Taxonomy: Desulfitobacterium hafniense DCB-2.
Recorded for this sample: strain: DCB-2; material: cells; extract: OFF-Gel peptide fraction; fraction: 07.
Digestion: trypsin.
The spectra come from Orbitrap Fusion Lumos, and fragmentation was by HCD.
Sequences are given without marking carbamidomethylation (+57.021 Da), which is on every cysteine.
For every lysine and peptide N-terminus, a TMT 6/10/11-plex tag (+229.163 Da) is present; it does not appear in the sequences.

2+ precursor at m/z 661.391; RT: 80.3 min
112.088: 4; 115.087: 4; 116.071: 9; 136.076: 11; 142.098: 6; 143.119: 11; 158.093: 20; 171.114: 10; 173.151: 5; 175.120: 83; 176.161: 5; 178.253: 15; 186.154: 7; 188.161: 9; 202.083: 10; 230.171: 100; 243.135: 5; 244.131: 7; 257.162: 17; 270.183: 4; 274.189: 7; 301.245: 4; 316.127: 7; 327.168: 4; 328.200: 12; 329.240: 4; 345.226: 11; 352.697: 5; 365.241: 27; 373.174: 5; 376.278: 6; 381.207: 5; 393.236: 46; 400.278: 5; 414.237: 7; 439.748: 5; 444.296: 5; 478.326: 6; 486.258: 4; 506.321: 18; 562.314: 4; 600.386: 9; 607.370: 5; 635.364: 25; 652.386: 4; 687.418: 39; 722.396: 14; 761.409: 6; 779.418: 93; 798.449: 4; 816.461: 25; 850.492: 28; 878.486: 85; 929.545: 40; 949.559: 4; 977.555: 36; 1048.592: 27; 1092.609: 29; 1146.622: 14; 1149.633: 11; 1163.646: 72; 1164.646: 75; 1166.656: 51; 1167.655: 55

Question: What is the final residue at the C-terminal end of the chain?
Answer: R, arginine.

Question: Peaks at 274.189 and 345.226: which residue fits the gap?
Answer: Gap 71.037: alanine (A), residue mass 71.037.

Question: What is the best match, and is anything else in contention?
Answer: YLESGVVAVR
Match confidence: 0.99

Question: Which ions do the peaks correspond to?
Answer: 175.120: y1; 274.189: y2; 345.226: y3; 444.296: y4; 600.386: y6; 687.418: y7; 816.461: y8; 929.545: y9; 393.236: b1; 506.321: b2; 635.364: b3; 722.396: b4; 779.418: b5; 878.486: b6; 977.555: b7; 1048.592: b8; 158.093: y1-NH3; 257.162: y2-NH3; 328.200: y3-NH3; 798.449: y8-H2O; 761.409: b5-H2O; 365.241: a1; 478.326: a2; 607.370: a3; 850.492: a6; 949.559: a7; 652.386: parent-H2O++; 143.119: internal VA-CO; 171.114: internal VA; 243.135: internal LE; 244.131: internal SGV; 270.183: internal VVA; 373.174: internal ESGV; 112.088: imm. R-NH3; 136.076: imm. Y; 230.171: intact tag

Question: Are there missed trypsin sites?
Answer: Zero.